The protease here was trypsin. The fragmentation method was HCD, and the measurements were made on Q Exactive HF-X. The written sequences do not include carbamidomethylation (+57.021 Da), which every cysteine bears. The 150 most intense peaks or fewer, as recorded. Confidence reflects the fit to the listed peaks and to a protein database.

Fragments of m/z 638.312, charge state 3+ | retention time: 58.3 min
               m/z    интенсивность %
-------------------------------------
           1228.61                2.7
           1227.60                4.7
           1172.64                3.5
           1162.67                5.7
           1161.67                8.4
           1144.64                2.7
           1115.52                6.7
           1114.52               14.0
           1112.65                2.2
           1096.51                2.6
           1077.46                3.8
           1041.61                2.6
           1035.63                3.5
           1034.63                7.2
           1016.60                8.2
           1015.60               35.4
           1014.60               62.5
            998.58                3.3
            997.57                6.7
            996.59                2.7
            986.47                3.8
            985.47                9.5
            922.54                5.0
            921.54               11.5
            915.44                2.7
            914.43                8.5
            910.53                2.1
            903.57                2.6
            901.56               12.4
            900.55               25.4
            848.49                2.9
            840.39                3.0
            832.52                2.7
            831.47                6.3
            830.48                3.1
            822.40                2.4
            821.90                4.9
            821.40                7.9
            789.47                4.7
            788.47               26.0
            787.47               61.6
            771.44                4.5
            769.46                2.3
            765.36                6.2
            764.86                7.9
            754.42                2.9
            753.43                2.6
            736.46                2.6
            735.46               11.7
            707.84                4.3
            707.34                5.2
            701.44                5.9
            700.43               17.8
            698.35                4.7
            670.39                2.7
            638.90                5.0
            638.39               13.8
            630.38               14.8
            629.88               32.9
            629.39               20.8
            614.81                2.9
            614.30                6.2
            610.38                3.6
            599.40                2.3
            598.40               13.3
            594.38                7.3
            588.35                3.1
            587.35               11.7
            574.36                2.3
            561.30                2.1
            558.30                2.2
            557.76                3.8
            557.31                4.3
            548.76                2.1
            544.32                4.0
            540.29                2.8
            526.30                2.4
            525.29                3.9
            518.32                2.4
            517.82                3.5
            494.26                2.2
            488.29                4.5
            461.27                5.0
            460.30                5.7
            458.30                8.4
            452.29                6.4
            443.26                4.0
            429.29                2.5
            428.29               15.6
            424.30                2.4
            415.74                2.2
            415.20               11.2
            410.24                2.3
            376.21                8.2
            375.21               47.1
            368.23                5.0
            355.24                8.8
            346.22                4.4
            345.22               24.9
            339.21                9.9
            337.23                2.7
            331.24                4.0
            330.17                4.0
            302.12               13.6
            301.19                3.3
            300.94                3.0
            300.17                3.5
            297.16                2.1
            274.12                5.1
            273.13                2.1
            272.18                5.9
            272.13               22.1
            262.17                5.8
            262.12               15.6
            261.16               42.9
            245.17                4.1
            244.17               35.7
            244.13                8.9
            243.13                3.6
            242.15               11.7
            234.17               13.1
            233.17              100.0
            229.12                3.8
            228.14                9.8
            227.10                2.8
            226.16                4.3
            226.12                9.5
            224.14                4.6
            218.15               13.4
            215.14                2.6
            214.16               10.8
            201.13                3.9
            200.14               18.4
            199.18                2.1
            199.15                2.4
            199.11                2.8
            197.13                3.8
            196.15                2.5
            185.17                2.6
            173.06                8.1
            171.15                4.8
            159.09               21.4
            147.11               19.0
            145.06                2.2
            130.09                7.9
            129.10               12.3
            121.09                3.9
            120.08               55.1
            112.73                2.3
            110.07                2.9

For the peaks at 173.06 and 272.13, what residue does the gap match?
For a gap of 99.07, the match is valine (V), with residue mass 99.07.

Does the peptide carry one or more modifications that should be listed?
No, none.

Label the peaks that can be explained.
mz,ion
147.11,y1+ +K
218.15,y2+ +A
331.24,y3+ +I
561.30,y5+ +DD
698.35,y6+ +H
914.43,y8+ +SE
985.47,y9+ +A
1114.52,y10+ +E
557.76,y10++
1227.60,y11+ +I
614.30,y11++
707.34,y12++ +W
764.86,y13++ +D
821.40,y14++ +I
173.06,b2+ +DG
272.13,b3+ +V
129.10,y1-H2O+
130.09,y1-NH3+
200.14,y2-H2O+
201.13,y2-NH3+
1096.51,y10-H2O+
548.76,y10-H2O++
145.06,a2+
244.13,a3+
110.07,imm. H
159.09,imm. W
273.13,b3+ isotope
614.81,y11++ isotope
707.84,y12++ isotope
765.36,y13++ isotope
821.90,y14++ isotope
822.40,y14++ 2nd isotope
915.44,y8+ isotope
986.47,y9+ isotope
1115.52,y10+ isotope
1228.61,y11+ isotope

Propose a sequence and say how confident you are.
1) DGVIDWIEASEHDDIAK, probability 99%
Looks chimeric with: LFNLSLEITPK (2+, m/z 637.88): y2+ 244.17, b2+ 261.16, y3+ 345.22, b3+ 375.21, y4+ 458.30, b4+ 488.29, y5+ 587.35, y6+ 700.43, y7+ 787.47, y8+ 900.55, y9+ 1014.60, y10+ 1161.67